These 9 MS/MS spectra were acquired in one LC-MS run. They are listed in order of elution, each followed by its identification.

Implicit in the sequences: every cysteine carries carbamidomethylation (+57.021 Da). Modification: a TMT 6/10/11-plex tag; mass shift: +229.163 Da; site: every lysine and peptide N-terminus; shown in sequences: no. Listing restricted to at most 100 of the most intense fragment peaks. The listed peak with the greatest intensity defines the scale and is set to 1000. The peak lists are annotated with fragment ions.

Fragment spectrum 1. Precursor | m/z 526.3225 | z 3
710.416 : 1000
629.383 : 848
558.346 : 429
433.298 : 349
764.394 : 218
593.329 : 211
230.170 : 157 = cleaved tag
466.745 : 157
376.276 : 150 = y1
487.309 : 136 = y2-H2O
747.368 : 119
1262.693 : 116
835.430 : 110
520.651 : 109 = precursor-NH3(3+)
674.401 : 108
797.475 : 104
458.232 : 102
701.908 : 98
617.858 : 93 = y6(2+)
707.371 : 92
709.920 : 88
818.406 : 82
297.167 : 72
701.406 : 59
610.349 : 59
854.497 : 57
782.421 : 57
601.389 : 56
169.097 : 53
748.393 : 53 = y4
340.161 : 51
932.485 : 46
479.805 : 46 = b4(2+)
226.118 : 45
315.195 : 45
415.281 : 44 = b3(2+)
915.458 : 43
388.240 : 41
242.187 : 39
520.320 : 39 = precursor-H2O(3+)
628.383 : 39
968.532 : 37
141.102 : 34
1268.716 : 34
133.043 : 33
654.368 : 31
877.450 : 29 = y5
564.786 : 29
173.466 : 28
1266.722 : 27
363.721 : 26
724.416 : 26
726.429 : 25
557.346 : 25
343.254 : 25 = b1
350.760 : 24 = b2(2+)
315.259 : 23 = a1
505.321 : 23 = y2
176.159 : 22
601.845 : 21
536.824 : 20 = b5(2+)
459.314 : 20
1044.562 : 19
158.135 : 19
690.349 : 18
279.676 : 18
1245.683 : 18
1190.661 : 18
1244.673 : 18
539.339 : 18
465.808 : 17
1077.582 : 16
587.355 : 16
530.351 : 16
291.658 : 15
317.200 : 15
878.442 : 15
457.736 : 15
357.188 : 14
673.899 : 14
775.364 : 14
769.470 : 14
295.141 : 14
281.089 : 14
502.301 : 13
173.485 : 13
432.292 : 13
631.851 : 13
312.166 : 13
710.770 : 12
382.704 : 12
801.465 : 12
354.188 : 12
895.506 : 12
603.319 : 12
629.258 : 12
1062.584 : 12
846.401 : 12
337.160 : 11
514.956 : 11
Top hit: IKEENEK - 0.90
Precursor mass error: +1.0 ppm

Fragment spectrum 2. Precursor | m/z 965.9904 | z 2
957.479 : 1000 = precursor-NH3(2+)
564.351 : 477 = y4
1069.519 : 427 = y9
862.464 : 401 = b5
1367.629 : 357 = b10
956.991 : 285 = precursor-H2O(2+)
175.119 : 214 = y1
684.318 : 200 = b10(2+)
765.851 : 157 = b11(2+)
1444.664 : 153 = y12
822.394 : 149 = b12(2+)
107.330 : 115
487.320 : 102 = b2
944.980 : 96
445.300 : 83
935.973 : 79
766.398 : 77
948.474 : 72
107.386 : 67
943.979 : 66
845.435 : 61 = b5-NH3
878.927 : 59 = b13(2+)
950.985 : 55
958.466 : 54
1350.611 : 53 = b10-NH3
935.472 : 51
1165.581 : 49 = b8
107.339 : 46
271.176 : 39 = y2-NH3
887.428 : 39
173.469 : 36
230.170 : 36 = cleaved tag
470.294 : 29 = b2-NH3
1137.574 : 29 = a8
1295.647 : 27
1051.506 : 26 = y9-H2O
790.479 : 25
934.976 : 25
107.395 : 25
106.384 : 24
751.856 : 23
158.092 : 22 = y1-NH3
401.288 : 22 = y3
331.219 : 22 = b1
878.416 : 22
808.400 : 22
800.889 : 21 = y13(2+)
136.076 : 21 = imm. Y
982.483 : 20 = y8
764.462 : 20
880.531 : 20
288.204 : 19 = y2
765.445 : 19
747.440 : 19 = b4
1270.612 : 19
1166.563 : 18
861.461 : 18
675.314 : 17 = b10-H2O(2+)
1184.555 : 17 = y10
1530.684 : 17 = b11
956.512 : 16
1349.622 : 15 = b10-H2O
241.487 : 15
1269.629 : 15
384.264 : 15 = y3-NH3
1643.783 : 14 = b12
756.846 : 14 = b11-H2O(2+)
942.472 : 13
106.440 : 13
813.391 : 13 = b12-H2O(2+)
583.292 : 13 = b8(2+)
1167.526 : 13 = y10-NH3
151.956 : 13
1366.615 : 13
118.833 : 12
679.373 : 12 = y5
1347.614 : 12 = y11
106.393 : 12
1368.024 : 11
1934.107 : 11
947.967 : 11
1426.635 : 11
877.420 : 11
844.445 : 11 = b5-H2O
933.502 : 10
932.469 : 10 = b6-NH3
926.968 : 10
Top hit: TRPYDSSESDYLIR - 0.99
Precursor mass error: +1.4 ppm

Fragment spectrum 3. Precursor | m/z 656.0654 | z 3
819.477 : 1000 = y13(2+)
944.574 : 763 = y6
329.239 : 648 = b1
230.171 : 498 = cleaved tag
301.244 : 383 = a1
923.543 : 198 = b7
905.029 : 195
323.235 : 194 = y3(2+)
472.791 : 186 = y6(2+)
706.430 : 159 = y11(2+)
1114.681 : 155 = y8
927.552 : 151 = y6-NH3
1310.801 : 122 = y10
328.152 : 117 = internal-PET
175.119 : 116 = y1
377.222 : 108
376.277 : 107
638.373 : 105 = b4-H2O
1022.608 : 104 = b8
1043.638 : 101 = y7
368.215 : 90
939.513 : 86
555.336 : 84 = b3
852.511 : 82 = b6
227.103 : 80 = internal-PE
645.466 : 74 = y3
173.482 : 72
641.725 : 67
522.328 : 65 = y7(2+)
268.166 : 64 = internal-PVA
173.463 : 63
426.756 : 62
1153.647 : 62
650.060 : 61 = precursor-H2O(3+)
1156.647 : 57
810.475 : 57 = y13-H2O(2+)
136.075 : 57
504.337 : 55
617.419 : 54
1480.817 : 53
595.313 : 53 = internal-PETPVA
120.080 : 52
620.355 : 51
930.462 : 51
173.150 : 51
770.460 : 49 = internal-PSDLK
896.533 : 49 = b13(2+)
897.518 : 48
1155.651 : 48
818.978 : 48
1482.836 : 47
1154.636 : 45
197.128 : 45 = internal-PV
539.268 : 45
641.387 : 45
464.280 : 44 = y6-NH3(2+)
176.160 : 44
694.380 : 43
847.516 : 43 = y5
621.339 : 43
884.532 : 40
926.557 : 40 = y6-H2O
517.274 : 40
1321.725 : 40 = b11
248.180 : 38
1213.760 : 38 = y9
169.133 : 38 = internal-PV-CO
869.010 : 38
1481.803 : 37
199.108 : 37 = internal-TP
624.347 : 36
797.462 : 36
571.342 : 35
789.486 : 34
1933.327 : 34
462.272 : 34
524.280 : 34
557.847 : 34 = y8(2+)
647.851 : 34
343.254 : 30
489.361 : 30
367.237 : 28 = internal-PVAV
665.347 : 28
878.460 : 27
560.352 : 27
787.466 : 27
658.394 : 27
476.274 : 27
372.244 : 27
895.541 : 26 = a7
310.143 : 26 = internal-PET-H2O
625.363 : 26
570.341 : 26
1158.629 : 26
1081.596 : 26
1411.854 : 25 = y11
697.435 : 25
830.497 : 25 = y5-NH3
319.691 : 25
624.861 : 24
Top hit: VPETPVAVPSDLKR - 0.99
Precursor mass error: +4.0 ppm

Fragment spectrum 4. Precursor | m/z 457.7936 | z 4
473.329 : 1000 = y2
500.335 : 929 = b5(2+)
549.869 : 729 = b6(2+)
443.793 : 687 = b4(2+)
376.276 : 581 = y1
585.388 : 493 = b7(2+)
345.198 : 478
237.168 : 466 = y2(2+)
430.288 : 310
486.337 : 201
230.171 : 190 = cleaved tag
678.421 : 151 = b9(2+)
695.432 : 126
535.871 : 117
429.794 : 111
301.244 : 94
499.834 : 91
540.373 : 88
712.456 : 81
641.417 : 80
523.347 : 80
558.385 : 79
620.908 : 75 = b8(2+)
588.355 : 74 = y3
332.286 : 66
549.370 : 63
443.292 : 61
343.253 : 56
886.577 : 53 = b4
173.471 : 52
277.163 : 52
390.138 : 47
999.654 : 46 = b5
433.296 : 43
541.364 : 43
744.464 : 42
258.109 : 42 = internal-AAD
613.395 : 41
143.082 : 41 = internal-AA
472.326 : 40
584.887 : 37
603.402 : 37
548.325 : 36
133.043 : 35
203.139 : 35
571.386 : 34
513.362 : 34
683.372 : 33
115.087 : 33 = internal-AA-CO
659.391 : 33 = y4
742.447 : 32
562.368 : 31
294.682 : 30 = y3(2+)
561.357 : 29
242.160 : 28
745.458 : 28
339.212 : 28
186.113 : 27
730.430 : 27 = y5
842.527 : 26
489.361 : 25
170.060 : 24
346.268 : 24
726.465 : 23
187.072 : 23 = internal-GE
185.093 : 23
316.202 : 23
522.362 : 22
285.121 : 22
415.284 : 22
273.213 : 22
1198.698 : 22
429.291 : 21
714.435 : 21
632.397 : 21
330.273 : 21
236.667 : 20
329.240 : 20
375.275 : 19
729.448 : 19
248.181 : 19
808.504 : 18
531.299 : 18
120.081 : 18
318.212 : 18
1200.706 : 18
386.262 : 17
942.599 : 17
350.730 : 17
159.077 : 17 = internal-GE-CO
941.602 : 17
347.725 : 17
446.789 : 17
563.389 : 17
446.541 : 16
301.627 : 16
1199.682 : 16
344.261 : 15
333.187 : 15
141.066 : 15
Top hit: KLGELVAADPK - 0.99
Precursor mass error: +0.8 ppm

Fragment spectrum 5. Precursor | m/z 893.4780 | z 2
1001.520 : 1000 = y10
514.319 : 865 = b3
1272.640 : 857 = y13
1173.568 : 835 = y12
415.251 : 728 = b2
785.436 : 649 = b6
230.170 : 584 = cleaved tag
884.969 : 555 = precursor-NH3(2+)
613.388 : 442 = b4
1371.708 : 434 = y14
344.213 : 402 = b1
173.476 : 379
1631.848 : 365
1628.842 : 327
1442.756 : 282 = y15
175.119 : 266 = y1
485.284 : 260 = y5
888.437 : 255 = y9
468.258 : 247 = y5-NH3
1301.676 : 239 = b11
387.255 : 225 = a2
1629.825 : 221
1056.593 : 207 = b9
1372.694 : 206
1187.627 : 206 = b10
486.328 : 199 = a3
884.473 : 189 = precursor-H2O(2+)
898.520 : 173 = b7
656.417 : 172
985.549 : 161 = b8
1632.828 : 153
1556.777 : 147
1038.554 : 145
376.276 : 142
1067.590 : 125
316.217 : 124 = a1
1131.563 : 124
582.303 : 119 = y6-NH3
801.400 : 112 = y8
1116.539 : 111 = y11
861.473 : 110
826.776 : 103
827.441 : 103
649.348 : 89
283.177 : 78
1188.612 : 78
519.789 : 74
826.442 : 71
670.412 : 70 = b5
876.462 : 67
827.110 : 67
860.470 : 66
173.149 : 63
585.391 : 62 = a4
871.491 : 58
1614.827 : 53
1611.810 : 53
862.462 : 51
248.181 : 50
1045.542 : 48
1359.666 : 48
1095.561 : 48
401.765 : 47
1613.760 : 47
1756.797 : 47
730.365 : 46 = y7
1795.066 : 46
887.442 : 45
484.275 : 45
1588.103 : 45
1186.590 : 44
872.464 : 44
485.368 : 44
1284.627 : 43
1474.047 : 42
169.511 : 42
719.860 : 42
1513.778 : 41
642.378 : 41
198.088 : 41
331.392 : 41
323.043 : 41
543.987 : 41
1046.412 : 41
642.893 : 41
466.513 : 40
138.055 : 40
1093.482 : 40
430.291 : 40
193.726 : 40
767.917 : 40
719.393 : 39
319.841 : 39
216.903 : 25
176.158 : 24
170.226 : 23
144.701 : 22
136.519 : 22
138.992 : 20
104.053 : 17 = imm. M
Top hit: NAVVGDLSAMNPGGVR - 0.99
Precursor mass error: +0.5 ppm

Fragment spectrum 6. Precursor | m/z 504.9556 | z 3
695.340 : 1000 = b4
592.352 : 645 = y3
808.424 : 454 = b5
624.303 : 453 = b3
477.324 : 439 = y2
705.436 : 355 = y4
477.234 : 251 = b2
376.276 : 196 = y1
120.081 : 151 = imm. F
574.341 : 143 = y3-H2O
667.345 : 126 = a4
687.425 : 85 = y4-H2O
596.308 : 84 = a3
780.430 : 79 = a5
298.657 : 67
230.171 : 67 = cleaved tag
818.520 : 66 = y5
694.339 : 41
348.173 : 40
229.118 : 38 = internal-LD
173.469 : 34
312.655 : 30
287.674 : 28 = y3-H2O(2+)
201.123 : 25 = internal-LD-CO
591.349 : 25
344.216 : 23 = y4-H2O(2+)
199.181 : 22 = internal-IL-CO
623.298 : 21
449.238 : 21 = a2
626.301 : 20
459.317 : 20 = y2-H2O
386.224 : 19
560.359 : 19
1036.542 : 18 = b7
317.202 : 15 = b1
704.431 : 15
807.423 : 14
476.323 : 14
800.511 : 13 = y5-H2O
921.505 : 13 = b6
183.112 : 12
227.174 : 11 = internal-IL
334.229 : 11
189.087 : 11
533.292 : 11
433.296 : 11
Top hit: SCFAILDTK - 0.99
Precursor mass error: +1.7 ppm

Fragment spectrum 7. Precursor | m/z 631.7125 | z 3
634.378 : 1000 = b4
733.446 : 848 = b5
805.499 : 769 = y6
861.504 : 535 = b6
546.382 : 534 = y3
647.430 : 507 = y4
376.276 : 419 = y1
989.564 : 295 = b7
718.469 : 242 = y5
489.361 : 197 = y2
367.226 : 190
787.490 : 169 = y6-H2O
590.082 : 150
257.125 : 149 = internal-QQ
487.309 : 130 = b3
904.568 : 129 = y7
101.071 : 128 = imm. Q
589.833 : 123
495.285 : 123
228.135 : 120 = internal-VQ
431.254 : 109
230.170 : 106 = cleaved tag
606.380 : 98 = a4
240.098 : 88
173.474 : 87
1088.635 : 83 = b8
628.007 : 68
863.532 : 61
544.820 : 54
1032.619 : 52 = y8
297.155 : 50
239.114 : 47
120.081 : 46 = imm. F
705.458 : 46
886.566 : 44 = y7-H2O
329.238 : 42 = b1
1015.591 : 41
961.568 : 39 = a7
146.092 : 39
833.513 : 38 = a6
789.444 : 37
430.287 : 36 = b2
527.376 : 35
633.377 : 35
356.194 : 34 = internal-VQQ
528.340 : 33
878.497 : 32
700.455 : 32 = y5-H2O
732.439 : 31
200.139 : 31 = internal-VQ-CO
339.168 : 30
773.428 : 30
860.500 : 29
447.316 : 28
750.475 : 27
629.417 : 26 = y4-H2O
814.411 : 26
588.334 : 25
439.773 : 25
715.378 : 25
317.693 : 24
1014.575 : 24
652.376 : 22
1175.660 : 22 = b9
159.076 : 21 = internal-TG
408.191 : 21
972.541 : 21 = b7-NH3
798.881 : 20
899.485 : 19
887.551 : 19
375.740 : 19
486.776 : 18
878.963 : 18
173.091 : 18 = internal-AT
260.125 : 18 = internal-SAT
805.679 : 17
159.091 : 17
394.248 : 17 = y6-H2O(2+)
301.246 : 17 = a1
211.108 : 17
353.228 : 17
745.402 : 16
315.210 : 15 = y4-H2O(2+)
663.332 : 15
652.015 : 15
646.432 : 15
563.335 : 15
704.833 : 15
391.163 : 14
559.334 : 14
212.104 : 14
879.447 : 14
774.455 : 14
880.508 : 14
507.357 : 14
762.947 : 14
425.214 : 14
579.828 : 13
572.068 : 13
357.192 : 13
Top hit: VTGFVQQVSATGLK - 0.99
Precursor mass error: +1.0 ppm

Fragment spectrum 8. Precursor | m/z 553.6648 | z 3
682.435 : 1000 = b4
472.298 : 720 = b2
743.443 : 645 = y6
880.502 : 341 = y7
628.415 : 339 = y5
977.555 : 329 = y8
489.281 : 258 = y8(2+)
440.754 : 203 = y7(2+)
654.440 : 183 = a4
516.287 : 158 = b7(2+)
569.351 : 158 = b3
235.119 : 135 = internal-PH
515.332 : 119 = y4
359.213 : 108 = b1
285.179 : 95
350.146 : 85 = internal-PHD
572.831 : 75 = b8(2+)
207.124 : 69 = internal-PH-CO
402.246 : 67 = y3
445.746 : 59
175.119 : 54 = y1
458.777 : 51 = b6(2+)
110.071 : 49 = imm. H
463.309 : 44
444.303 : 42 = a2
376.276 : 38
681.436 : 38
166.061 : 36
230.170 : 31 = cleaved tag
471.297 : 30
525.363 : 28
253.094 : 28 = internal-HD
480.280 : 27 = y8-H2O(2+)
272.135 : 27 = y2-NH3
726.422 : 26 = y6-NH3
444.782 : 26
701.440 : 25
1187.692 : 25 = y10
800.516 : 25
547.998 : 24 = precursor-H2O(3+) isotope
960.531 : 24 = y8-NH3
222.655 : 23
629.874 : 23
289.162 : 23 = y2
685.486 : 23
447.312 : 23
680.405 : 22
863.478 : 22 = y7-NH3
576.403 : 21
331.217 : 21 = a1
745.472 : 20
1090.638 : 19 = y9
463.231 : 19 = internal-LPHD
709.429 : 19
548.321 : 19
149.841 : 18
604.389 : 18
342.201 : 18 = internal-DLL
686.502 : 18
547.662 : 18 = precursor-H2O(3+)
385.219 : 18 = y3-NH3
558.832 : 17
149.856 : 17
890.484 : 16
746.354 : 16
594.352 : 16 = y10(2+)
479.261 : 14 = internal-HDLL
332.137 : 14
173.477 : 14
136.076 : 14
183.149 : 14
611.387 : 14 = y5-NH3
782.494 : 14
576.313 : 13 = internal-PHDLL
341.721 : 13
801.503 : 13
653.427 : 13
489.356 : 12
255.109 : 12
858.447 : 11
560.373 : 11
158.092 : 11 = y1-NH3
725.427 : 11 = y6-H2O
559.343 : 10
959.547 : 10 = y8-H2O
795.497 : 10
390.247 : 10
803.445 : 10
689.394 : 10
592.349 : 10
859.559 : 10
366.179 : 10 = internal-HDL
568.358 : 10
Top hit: EIPLPHDLLLNR - 0.99
Precursor mass error: +0.4 ppm

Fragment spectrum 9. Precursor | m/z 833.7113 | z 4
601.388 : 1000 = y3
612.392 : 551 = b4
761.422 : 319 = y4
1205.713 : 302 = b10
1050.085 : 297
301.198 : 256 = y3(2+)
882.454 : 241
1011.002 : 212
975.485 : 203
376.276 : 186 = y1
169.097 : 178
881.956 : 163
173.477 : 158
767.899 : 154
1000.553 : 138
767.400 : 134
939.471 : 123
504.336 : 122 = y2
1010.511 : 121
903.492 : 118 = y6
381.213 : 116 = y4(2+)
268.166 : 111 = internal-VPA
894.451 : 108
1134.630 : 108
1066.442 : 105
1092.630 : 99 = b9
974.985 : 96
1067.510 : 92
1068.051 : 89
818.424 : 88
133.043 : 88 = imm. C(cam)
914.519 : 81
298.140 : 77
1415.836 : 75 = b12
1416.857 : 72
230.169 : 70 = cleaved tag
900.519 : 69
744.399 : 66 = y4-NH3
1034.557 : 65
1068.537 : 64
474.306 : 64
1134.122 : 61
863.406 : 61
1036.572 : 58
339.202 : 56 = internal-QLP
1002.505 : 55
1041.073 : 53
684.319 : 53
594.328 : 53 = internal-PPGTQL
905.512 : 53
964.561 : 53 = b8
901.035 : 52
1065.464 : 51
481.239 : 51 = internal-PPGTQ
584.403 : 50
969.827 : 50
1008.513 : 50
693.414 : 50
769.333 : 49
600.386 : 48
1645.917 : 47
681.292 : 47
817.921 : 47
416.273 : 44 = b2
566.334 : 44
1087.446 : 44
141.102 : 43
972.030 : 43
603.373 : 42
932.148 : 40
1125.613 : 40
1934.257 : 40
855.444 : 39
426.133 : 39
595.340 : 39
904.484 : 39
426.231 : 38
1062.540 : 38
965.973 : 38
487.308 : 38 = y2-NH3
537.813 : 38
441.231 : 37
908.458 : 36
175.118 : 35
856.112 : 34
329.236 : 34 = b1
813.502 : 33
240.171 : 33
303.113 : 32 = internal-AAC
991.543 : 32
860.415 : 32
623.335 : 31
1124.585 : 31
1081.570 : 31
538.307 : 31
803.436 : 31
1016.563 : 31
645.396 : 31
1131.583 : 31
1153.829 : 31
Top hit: VSPVPPGTQLPIEM[Oxidation]SINGVPAVAACPQK - 0.90
Precursor mass error: +2.3 ppm

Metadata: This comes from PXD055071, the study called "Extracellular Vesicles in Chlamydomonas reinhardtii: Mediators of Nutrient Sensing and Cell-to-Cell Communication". Species of origin: Chlamydomonas reinhardtii. Cells grown in TAP or nitrogen-free TAP under continuous light at 25 °C; extracellular vesicles isolated from culture medium and proteins analysed by LC-MS/MS on an Orbitrap Fusion. Conditions of this sample: material: extracellular vesicles from culture medium. The protease used was trypsin. Fragmentation by HCD; spectra measured on Orbitrap Fusion.